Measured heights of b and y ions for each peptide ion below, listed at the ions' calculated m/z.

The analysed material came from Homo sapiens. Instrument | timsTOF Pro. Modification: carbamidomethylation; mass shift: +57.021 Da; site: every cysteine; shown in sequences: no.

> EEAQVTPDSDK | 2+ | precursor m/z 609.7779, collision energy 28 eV
259.092	63	b2+
262.140	51	y2+
349.172	87	y3+
458.188	67	b4+
464.199	40	y4+
557.257	81	b5+
561.251	47	y5+
658.304	45	b6+
662.299	41	y6+
761.368	100	y7+
889.426	38	y8+
957.416	13	b9+
960.463	46	y9+

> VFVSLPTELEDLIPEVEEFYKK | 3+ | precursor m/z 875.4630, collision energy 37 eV
584.798	84	y9++
585.340	100	y4+
942.493	46	y7+
1040.030	75	y17++
1096.572	99	y18++
1140.088	66	y19++
1230.625	54	b11+
1281.672	48	y10+

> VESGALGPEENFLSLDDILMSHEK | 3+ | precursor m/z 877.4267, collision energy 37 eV
373.172	58	b4+
444.209	58	b5+
500.246	42	y4+
544.258	37	y9++
557.293	61	b6+
614.314	35	b7+
631.287	50	y5+
644.316	100	y11++
700.858	48	y12++
744.371	100	y6+
831.414	55	y14++
972.482	18	y8+
1008.983	90	y17++
1037.494	42	y18++
1087.509	46	y9+
1094.036	52	y19++
1158.065	6	y21++
1200.593	48	y10+
1201.581	25	y22++
1287.625	36	y11+
1343.648	25	b13+
1430.680	41	b14+

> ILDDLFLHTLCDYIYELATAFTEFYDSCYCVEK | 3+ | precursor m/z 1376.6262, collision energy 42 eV
276.155	45	y2+
375.224	33	y3+
535.254	65	y4+
570.313	28	b5+
698.318	43	y5+
717.382	23	b6+
858.348	46	y6+
874.353	5	y13++
945.380	30	y7+
1012.987	31	b16++
1060.407	29	y8+
1105.048	68	b18++
1155.572	64	b19++
1191.090	100	b20++
1198.509	53	y19++
1223.471	17	y9+
1264.625	25	b21++
1370.539	21	y10+
1379.670	54	b23++
1453.204	38	b24++
1499.582	25	y11+

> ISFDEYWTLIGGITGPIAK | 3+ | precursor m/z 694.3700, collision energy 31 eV
350.224	50	y7++
428.287	57	y4+
485.308	36	y5+
570.853	40	y12++
586.356	71	y6+
592.261	34	b5+
699.440	29	y7+
755.325	11	b6+
756.461	32	y8+
813.483	100	y9+
926.567	4	y10+
941.404	18	b7+
1039.651	18	y11+
1042.452	24	b8+

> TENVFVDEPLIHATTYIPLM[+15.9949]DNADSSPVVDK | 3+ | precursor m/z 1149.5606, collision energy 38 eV
345.140	29	b3+
361.208	35	y3+
591.277	51	b5+
752.353	41	y14++
805.373	6	b7+
808.895	48	y15++
846.420	10	y8+
934.415	13	b8+
972.491	100	b17++
1146.527	38	y11+
1152.065	58	y21++
1321.655	59	y24++
1543.737	5	b28++

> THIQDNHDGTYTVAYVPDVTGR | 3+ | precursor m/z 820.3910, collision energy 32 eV
239.114	4	b2+
322.672	7	y6++
352.198	12	b3+
372.206	10	y7++
423.696	8	b7++
432.257	7	y4+
453.738	6	y8++
480.257	10	b4+
481.210	6	b8++
489.256	7	y9++
509.720	3	b9++
538.790	2	y10++
547.283	4	y5+
560.244	6	b10++
595.283	6	b5+
641.776	6	b11++
644.336	100	y6+
692.300	19	b12++
709.326	4	b6+
741.834	20	b13++
743.405	12	y7+
777.353	27	b14++
846.385	4	b7+
858.884	17	b15++
875.923	5	y16++
906.468	15	y8+
908.418	12	b16++
932.945	3	y17++
961.412	3	b8+
977.505	12	y9+
990.458	2	y18++
1014.458	6	b18++
1018.434	2	b9+
1054.488	14	y19++
1063.993	2	b19++
1076.573	4	y10+
1111.030	2	y20++
1119.481	1	b10+
1143.027	4	b21++
1177.621	6	y11+
1282.545	3	b11+
1340.684	4	y12+
1383.592	1	b12+
1441.732	2	y13+

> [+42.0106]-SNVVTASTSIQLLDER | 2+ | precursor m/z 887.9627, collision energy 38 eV
343.161	42	b3+
419.188	26	y3+
442.230	49	b4+
614.314	14	b6+
645.357	28	y5+
802.394	77	b8+
889.426	100	b9+
973.531	28	y8+
1002.510	15	b10+
1130.569	56	b11+
1243.653	62	b12+
1333.696	46	y12+

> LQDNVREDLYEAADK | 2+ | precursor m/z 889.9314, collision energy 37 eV
333.177	69	y3+
404.214	84	y4+
533.257	91	y5+
696.320	36	y6+
726.389	42	b6+
1053.474	7	y9+
1375.649	100	b11+

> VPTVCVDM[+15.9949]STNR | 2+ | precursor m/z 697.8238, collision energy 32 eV
397.245	43	b4+
477.242	89	y4+
624.277	100	y5+
739.304	50	y6+
838.372	43	y7+
998.403	7	y8+

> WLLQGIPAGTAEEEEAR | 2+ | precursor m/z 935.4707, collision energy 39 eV
375.199	35	y3+
413.255	24	b3+
541.313	64	b4+
598.335	97	b5+
633.284	96	y5+
711.419	100	b6+
762.326	39	y6+
808.472	37	b7+
879.509	36	b8+
991.433	36	y9+
1037.578	34	b10+
1062.470	14	y10+
1159.523	81	y11+
1272.607	28	y12+

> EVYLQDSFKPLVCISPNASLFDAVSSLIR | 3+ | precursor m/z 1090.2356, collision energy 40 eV
392.182	58	b3+
401.287	52	y3+
575.351	30	y5+
633.324	73	b5+
674.420	41	y6+
710.380	71	b12++
745.404	82	y14++
745.457	43	y7+
748.351	27	b6+
790.395	81	b13++
835.383	57	b7+
845.462	73	y16++
860.484	59	y8+
925.477	86	y17++
938.979	75	b16++
975.012	44	y18++
1007.552	60	y9+
1031.519	32	b18++
1075.035	38	b19++
1110.547	43	b9+
1120.636	38	y10+
1131.577	59	b20++
1144.128	100	y21++
1576.833	44	y15+

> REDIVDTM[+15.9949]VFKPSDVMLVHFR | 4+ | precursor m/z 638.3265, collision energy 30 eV
230.127	40	y3++
279.661	74	y4++
322.187	48	y2+
364.682	48	b6++
401.178	58	b3+
401.723	67	y6++
451.257	53	y7++
459.246	100	y3+
514.262	37	b4+
538.258	5	b9++
558.315	100	y4+
600.813	30	y10++
613.330	70	b5+
664.861	64	y11++
671.399	27	y5+
728.357	22	b6+
738.395	58	y12++
787.929	36	y13++
802.439	25	y6+
825.396	54	b14++
829.405	10	b7+
861.447	4	y14++
874.930	34	b15++
901.508	4	y7+
911.971	63	y15++
940.450	42	b16++
969.484	22	y16++
976.440	22	b8+
996.992	30	b17++
1016.535	23	y8+
1046.526	27	b18++
1103.567	33	y9+
1200.619	26	y10+

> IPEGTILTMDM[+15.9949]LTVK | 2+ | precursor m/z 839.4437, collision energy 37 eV
246.181	55	y2+
347.229	25	y3+
498.256	70	b5+
607.348	100	y5+
611.340	82	b6+
722.375	18	y6+
825.472	36	b8+
954.463	45	y8+
956.512	30	b9+
1067.547	56	y9+
1071.539	54	b10+
1180.632	30	y10+
1218.574	17	b11+
1467.743	61	y13+